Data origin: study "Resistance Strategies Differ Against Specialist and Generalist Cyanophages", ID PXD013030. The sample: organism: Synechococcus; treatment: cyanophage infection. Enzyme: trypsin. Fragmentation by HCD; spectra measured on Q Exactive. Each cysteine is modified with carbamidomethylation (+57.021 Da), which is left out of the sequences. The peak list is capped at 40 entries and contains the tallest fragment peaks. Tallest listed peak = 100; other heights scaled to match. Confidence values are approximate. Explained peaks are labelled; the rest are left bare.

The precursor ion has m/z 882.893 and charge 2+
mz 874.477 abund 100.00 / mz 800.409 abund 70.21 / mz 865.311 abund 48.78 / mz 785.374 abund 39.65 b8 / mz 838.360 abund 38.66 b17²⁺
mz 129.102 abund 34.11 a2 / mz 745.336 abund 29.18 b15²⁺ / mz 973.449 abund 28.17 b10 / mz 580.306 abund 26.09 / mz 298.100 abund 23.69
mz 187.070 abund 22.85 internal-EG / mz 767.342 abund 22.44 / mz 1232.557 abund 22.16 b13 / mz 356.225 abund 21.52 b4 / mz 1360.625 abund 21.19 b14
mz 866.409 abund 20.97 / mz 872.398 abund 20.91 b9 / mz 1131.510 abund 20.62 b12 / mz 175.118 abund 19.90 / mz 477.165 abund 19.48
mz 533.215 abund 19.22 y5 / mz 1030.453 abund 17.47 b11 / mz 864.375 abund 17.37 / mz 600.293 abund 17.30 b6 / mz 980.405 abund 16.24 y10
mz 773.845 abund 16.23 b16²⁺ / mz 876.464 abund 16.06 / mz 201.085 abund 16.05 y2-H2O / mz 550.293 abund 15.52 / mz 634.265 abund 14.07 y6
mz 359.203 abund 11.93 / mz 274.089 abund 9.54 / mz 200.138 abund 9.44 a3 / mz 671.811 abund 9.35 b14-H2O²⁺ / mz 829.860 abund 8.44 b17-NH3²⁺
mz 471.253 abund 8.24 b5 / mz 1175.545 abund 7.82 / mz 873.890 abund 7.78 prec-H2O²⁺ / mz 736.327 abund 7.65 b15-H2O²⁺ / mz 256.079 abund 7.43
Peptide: VGAKN[+0.9840]EGQSTGTTQEGEA
Probability correct: 98%
Not ruled out: n/a
Molecular formula: C69H113N21O33; Theoretical neutral mass: 1763.7810 Da; Explained intensity: 52%; Bonds covered: 13 of 17; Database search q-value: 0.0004; Measured neutral mass: 1763.771 Da